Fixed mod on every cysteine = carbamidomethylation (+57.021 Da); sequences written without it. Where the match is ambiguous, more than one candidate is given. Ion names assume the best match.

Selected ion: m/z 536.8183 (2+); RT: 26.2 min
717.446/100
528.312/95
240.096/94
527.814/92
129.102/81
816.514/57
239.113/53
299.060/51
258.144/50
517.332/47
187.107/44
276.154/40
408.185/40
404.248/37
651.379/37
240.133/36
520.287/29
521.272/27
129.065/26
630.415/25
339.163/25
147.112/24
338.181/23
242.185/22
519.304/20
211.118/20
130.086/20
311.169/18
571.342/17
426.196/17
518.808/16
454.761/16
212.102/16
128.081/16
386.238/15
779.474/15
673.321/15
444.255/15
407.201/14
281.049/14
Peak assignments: y1 +K (147.112); y2 +E (276.154); y3 +K (404.248); y4 +L (517.332); y5 +L (630.415); y6 +S (717.446); y7 +V (816.514); y1-H2O (129.102); y1-NH3 (130.086); y2-H2O (258.144); y3-H2O (386.238); b2-H2O (239.113); b2-NH3 (240.096); b3-H2O (338.181); b3-NH3 (339.163); b4-NH3 (426.196); b6-H2O (651.379); b7-H2O (779.474); b8-H2O²⁺ (454.761); parent-H2O²⁺ (527.814); internal VS (187.107); internal LK (242.185); parent-H2O²⁺ isotope (528.312)
Top candidate: QQVSLLKEK
Match confidence: almost certain, 99%
Competing matches: -
Elemental formula: C47H85N13O15
Matched intensity: 73%
From protein: Aminoacyl tRNA synthase complex-interacting multifunctional protein 1 (AIMP1, Q12904)

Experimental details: The sample was taken from Homo sapiens. Enzyme used for proteolysis: trypsin. Fragmentation: HCD.